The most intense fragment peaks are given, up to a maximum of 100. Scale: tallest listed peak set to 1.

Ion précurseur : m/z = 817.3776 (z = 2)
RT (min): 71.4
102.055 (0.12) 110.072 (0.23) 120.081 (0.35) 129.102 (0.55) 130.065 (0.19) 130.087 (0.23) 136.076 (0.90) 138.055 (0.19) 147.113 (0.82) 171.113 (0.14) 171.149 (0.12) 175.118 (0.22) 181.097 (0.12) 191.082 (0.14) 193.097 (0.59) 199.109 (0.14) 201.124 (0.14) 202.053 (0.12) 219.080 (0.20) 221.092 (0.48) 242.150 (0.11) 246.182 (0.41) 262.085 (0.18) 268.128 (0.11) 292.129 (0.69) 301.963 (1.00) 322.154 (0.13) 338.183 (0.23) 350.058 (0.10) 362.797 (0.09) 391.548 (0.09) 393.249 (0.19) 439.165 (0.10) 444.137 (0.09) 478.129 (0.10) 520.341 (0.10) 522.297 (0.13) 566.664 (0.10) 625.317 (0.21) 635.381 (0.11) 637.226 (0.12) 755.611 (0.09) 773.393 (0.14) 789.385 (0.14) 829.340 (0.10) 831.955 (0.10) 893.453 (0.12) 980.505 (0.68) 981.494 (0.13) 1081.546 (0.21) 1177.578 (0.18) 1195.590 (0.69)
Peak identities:
mz,ion
147.113,y(1)
246.182,y(2)
393.249,y(3)
522.297,y(4)
635.381,y(5)
893.453,y(7)
980.505,y(8)
1081.546,y(9)
1195.590,y(10)
221.092,b(2)
292.129,b(3)
439.165,b(4)
129.102,y(1)-H2O
130.087,y(1)-NH3
1177.578,y(10)-H2O
637.226,b(6)-NH3
193.097,a(2)
219.080,int(AM(+15.99))
262.085,int(M(+15.99)N)
102.055,Imm-E
120.081,Imm-F
136.076,Imm-Y
Proposed sequence: GYAM(+15.99)NTSEELEFVK
Probability: 99%
Also possible: none in contention
Elemental formula: C71H108N16O26S; Theoretical neutral mass: 1632.7341 Da; Backbone bonds with an ion: 11 of 13; Residues the ladder does not order: G1-Y2

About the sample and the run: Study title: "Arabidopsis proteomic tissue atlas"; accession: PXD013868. The analysed material came from Arabidopsis thaliana. Experimental condition: strain: Columbia-0; genotype: wild type. The peptides come from proteins digested with trypsin. Spectra were acquired by HCD fragmentation; the instrument was Q Exactive HF.